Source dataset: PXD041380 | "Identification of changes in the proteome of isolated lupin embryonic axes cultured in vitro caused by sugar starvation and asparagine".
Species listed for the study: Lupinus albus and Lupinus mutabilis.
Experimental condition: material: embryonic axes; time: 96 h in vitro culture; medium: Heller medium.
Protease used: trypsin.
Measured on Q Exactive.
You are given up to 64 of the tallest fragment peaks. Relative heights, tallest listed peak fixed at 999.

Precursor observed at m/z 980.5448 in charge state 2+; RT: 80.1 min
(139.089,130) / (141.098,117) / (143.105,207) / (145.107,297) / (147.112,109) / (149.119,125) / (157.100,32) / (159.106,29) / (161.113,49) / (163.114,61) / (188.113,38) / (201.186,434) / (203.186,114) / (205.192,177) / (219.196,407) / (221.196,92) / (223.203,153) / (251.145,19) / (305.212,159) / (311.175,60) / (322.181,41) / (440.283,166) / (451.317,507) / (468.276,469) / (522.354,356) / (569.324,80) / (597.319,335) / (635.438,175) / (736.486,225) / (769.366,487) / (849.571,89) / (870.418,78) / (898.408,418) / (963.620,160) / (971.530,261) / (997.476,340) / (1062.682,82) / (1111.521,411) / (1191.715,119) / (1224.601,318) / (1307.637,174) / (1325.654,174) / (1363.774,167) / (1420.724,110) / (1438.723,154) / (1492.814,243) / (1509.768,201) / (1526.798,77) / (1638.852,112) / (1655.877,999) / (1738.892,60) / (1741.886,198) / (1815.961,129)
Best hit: [iTRAQ8plex]-YEGDEVNLTLAK[iTRAQ8plex] (prob. 99%)
Calculated monoisotopic mass: 1959.0774 Da
Error: -1.2 ppm
Explained intensity: 60%
Cleavages seen: 10 of 11
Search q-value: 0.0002
Stretches of unproven order: G3-D4
Fragment matches:
(139.089,130) none / (141.098,117) none / (143.105,207) none / (145.107,297) none / (147.112,109) none / (149.119,125) none / (157.100,32) none / (159.106,29) none / (161.113,49) none / (163.114,61) none / (188.113,38) none / (201.186,434) none / (203.186,114) none / (205.192,177) none / (219.196,407) none / (221.196,92) none / (223.203,153) none / (251.145,19) none / (305.212,159) cleaved tag / (311.175,60) none / (322.181,41) none / (440.283,166) a1 / (451.317,507) y1 / (468.276,469) b1 / (522.354,356) y2 / (569.324,80) a2 / (597.319,335) b2 / (635.438,175) y3 / (736.486,225) y4 / (769.366,487) b4 / (849.571,89) y5 / (870.418,78) a5 / (898.408,418) b5 / (963.620,160) y6 / (971.530,261) parent-H2O 2+ / (997.476,340) b6 / (1062.682,82) y7 / (1111.521,411) b7 / (1191.715,119) y8 / (1224.601,318) b8 / (1307.637,174) b9-H2O / (1325.654,174) b9 / (1363.774,167) y10 / (1420.724,110) b10-H2O / (1438.723,154) b10 / (1492.814,243) y11 / (1509.768,201) b11 / (1526.798,77) none / (1638.852,112) none / (1655.877,999) none / (1738.892,60) none / (1741.886,198) none / (1815.961,129) none